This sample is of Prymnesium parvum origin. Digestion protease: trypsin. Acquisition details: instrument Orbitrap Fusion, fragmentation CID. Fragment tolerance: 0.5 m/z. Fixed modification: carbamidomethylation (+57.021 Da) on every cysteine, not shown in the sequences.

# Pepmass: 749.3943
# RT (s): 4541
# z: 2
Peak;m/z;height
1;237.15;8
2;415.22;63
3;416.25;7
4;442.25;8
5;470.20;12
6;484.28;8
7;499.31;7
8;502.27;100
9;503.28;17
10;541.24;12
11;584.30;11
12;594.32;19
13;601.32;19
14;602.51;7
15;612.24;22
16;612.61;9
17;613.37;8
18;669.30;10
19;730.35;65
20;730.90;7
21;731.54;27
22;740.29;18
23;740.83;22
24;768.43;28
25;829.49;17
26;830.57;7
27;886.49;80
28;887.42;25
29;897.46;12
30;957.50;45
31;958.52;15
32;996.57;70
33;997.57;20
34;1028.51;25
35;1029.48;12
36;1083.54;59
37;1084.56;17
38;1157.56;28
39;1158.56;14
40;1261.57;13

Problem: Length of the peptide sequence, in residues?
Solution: Number of residues: 16.

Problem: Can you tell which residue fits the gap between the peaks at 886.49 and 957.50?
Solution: Taking the difference yields 71.01, in agreement with alanine (A), residue mass 71.04.

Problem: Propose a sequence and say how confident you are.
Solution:
1. GIGLEAAGVEVSPNGK (very high)

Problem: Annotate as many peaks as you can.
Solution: 415.22 -> y4, 502.27 -> y5, 601.32 -> y6, 730.35 -> y7, 829.49 -> y8, 886.49 -> y9, 957.50 -> y10, 1028.51 -> y11, 1157.56 -> y12, 470.20 -> b5, 541.24 -> b6, 612.24 -> b7, 669.30 -> b8, 768.43 -> b9, 897.46 -> b10, 996.57 -> b11, 1083.54 -> b12, 484.28 -> y5-H2O, 594.32 -> b7-H2O, 442.25 -> a5, 584.30 -> a7 or y6-NH3, 740.29 -> parent-H2O²⁺, 416.25 -> y4 isotope, 503.28 -> y5 isotope, 602.51 -> y6 isotope, 830.57 -> y8 isotope, 887.42 -> y9 isotope, 958.52 -> y10 isotope, 997.57 -> b11 isotope, 1029.48 -> y11 isotope, 1084.56 -> b12 isotope, 1158.56 -> y12 isotope

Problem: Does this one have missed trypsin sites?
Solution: No, none.

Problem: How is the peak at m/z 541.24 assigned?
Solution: The peak at m/z 541.24 comes from b6, that is, the first 6 residues (GIGLEA), charge 1+.

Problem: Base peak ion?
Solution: At m/z 502.27 the ion is y5, which denotes the last 5 residues (SPNGK), charge 1+.

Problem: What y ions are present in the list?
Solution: y4, y5, y6, y7, y8, y9, y10, y11 and y12.